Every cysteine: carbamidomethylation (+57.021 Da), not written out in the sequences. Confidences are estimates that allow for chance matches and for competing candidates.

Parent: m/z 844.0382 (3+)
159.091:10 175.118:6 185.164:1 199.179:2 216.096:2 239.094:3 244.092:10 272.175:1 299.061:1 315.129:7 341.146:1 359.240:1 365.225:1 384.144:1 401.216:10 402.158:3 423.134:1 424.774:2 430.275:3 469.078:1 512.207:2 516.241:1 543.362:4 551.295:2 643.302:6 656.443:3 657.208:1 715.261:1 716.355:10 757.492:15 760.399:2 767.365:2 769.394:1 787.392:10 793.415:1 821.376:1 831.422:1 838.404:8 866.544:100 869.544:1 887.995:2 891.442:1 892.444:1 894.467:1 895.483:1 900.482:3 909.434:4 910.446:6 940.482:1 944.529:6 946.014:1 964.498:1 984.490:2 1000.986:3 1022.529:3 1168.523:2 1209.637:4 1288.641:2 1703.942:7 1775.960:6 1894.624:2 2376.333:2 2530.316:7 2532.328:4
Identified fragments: y1 at 175.118, y3 at 401.216, y4 at 516.241, y6 at 716.355, y7 at 787.392, y8 at 900.482, Imm-W at 159.091
Proposed peptide: GTCNYYSNSYSFWLASLN[Deamidated]PER (good)
PTMs: deamidation on N18
Elemental formula: C113H156N28O37S
Intensity explained: 15%
Bond coverage: 6 of 20
Observed mass: 2529.093 Da

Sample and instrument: Derived from Homo sapiens. Recorded for this sample: material: kidney glomeruli (laser-microdissected, FFPE biopsy); clinical group: membranous nephropathy. The protease used was trypsin. Acquired on Q Exactive.